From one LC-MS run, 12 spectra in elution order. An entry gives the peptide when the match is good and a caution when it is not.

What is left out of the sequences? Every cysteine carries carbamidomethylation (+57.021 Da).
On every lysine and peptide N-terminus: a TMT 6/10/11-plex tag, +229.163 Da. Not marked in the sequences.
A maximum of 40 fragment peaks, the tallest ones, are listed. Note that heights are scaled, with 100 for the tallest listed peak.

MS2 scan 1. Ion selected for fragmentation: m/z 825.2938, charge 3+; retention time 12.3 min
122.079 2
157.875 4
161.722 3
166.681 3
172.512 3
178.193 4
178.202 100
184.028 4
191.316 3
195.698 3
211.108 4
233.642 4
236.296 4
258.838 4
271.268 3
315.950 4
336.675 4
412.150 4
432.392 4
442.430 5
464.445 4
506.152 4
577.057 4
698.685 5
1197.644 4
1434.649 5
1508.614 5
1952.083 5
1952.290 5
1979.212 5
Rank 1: no reliable match

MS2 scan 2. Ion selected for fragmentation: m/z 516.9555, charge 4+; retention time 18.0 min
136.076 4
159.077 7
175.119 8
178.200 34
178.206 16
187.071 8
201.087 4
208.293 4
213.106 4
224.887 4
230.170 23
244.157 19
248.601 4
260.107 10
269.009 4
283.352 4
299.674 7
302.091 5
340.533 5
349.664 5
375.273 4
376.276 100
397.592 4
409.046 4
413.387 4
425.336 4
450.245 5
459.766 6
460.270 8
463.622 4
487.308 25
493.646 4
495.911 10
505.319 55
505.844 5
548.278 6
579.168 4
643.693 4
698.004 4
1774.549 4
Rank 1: not identified

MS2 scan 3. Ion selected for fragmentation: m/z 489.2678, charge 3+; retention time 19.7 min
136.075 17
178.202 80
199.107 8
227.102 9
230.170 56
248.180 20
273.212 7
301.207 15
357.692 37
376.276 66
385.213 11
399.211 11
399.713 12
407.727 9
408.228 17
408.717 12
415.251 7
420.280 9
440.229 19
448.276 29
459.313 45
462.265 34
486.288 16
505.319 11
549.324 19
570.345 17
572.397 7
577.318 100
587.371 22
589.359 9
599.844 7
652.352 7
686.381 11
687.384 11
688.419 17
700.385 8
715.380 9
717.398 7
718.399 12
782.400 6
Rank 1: AFTHQSARYR
Confidence in the match: likely
Fragment assignments:
m/z 136.075: Y immonium
m/z 230.170: intact tag
m/z 273.212: a1
m/z 301.207: b1
m/z 399.211: b5-NH3^2
m/z 407.727: b5^2
m/z 420.280: a2
m/z 448.276: b2
m/z 549.324: b3
m/z 652.352: y5
m/z 686.381: b4

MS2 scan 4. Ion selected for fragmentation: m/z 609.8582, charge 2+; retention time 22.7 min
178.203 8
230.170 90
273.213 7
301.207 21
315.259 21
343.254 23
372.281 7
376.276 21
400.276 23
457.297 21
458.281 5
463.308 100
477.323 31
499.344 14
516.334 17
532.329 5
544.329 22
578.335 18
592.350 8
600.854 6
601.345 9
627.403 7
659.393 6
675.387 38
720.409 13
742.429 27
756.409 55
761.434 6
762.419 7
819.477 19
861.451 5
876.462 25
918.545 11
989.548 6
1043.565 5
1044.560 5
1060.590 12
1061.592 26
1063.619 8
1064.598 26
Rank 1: unidentified

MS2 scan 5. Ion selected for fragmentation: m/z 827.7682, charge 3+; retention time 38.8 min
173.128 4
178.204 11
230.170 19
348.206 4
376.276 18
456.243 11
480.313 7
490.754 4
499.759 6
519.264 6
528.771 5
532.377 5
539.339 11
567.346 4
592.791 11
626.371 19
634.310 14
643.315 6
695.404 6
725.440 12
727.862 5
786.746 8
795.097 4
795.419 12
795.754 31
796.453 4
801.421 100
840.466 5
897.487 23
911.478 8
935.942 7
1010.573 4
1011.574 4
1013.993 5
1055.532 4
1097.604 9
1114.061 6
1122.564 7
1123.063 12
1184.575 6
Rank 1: no confident match

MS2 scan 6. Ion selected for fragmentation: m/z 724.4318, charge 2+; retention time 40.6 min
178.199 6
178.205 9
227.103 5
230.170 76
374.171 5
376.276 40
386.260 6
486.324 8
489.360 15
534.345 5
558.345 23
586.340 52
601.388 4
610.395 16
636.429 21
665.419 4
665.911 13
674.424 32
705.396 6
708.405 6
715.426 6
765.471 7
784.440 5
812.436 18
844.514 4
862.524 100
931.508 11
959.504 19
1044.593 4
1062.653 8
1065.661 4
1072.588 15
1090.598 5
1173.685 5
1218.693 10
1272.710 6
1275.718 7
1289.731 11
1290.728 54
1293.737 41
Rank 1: unknown

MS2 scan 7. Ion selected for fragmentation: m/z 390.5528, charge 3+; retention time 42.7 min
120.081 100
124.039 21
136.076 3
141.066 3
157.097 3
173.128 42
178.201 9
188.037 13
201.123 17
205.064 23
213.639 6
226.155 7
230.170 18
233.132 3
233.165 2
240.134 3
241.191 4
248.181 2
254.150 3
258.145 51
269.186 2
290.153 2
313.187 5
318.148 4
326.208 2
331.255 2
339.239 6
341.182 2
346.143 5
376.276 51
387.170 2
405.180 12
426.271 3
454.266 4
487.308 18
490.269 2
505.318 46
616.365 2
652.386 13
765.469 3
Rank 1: unassigned

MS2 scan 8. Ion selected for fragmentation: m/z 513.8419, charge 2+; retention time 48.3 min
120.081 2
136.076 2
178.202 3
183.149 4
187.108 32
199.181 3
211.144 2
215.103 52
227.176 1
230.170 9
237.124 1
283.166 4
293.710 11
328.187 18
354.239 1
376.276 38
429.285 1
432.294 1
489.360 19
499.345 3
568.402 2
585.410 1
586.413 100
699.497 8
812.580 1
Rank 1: unidentified

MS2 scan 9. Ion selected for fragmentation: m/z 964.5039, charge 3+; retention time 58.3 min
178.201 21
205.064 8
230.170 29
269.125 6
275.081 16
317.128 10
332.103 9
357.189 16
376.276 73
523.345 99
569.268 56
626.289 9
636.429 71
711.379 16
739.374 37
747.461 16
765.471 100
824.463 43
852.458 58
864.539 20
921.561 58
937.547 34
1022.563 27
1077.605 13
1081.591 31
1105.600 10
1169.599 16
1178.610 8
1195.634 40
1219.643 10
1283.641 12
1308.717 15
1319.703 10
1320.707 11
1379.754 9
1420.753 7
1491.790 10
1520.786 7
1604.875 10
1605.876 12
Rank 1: no reliable match

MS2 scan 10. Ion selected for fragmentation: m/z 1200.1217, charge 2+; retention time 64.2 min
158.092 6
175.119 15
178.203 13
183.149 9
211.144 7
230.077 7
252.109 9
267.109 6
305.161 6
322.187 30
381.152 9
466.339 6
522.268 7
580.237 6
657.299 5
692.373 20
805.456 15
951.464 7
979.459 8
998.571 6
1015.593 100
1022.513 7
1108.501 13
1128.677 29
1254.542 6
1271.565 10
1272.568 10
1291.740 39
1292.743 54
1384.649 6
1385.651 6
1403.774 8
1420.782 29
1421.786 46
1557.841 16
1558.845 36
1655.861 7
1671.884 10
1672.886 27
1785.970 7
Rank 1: no reliable match

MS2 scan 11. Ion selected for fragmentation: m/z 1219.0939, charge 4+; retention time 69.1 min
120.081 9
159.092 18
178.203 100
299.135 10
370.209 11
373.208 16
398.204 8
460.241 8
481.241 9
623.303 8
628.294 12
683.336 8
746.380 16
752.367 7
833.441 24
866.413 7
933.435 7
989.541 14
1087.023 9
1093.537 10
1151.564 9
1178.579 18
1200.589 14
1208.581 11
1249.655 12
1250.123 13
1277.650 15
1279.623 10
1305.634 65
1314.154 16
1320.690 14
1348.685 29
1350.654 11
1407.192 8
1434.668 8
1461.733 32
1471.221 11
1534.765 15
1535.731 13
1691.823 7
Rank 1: unknown

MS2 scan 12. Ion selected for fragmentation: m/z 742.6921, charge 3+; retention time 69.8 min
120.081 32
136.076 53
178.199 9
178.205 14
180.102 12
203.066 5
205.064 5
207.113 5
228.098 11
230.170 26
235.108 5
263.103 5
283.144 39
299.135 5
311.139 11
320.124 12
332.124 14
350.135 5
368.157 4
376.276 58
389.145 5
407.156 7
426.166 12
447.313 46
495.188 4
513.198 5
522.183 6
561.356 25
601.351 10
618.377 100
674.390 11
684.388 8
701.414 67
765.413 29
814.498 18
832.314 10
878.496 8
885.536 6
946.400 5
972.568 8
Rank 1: no reliable match

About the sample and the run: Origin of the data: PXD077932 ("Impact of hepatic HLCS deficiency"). Species: Mus musculus. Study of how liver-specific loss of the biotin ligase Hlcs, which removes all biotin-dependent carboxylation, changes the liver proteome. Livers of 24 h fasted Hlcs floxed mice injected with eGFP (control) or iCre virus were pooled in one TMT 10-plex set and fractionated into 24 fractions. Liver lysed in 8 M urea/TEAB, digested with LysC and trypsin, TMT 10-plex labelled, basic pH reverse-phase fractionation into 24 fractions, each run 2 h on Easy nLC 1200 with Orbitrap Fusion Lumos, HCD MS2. Conditions of this sample: run type: fraction series; material: liver; genotype: Hlcs floxed; time: 24 h fasted; tmt mix: eGFP-injected control and iCre-injected Hlcs liver knockout; fraction: 2. The protease used was trypsin. The instrument was Orbitrap Fusion Lumos, and the fragmentation method was HCD.